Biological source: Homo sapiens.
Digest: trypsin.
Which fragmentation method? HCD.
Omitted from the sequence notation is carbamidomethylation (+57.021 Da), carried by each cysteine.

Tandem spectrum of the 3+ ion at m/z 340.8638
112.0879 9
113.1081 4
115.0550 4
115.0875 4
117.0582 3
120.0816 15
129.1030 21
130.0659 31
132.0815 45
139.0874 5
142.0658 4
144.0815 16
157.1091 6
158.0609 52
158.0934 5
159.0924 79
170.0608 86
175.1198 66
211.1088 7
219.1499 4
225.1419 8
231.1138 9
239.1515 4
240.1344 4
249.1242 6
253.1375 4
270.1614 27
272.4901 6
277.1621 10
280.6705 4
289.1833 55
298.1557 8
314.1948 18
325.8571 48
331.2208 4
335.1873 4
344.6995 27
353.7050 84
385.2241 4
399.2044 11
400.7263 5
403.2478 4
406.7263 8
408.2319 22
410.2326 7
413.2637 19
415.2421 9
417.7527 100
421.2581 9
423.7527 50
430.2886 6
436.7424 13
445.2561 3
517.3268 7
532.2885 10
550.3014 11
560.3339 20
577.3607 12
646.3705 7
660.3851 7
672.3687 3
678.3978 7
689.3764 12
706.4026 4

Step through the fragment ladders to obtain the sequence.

For the precursor at m/z 340.8638 in charge state 3+, the neutral mass is 1019.570 Da.

y-ion series, C-terminus onward, starting at 19.018 (water plus a proton):
y1 175.1198: +156.1020 = R
y2 331.2208: +156.1010 = R
y3 430.2886: +99.0678 = V
y4 577.3607: +147.0721 = F
y5 706.4026: +129.0419 = E
Step from the final y ion to the whole peptide (MH+): 314.17 = tentatively K + W, order unknown

From these steps alone: [314.17]EFVRR.

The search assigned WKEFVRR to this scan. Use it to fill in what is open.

314.17: WK, 314.174 by calculation
Total: 1019.566 Da calculated, 1019.570 Da from the precursor.

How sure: 0.99
Ion assignments:
m/z 175.1198: y1
m/z 331.2208: y2
m/z 430.2886: y3
m/z 577.3607: y4
m/z 289.1833: y4++
m/z 706.4026: y5
m/z 353.7050: y5++
m/z 417.7527: y6++
m/z 158.0934: b2++
m/z 157.1091: y1-H2O
m/z 314.1948: y2-NH3
m/z 413.2637: y3-NH3
m/z 560.3339: y4-NH3
m/z 280.6705: y4-NH3++
m/z 689.3764: y5-NH3
m/z 344.6995: y5-H2O++
m/z 298.1557: b2-NH3
m/z 335.1873: precursor-NH3+++
m/z 403.2478: FVR internal
m/z 532.2885: EFVR internal
m/z 112.0879: imm(R-NH3)
m/z 120.0816: imm(F)
m/z 159.0924: imm(W)